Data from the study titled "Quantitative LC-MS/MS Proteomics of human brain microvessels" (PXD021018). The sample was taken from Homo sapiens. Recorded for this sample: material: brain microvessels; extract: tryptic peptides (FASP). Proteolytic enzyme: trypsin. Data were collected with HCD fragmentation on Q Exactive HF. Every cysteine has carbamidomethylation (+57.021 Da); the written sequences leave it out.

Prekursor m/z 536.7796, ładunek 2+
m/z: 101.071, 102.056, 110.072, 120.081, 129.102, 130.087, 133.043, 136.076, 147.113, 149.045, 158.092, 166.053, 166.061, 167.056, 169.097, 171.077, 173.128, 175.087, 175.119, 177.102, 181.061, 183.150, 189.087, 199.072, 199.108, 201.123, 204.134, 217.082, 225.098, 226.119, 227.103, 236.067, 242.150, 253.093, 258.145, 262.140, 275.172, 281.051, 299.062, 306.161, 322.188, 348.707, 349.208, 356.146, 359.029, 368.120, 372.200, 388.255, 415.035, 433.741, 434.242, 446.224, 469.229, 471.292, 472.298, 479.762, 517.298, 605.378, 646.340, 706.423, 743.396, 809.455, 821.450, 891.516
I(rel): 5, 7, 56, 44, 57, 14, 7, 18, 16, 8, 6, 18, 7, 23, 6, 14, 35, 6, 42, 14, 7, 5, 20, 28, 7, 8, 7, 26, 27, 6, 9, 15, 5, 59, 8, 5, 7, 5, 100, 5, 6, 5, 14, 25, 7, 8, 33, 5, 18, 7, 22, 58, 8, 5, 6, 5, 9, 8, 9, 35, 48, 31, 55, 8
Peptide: ESLPEELQK, confident, 99%
PTMs: none | Chemical formula: C46H77N11O18 | Monoisotopic mass: 1071.5448 Da | Share of listed intensity explained: 24% | Bonds covered: 7 of 8 | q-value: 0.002 | From protein: Hsp90 co-chaperone Cdc37 (CDC37, Q16543) | Species: Homo sapiens | Termini: one end was not made by the enzyme | Stretches of unproven order: E1-S2
Ion assignments: 101.071 is Imm-Q; 102.056 is a1; 129.102 is y1-H2O; 130.087 is y1-NH3; 147.113 is y1; 189.087 is a2; 199.072 is b2-H2O; 217.082 is b2; 258.145 is y2-NH3; 275.172 is y2; 372.200 is y6++; 388.255 is y3; 517.298 is y4; 646.340 is y5; 743.396 is y6